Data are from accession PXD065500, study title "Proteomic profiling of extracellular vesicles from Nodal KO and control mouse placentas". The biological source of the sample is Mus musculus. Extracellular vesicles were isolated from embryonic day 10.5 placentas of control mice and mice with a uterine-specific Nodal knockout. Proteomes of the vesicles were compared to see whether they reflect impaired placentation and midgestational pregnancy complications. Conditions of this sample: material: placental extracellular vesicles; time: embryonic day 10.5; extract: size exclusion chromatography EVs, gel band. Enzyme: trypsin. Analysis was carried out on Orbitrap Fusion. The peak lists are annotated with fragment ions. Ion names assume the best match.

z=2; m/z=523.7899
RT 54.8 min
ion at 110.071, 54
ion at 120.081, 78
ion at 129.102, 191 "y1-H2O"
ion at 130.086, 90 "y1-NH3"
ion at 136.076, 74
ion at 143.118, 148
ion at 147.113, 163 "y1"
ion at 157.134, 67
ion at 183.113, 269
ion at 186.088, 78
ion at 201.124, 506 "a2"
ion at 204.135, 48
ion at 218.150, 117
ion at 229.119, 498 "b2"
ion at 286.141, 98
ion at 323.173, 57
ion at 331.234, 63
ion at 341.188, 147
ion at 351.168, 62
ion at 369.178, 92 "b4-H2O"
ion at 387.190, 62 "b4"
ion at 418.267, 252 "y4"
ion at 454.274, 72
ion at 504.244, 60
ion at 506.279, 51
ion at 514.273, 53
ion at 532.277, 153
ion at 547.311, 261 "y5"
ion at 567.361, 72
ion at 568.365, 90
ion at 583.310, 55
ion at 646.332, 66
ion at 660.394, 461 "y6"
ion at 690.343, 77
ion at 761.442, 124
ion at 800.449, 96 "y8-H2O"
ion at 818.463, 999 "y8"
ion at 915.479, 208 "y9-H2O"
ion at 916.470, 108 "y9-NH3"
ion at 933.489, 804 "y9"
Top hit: IDTGIEASLK
Est. probability: 75%
Not ruled out: IDGTIEASLK (20%)
These differ by one swap of neighbours.
Neutral mass: 1045.565 Da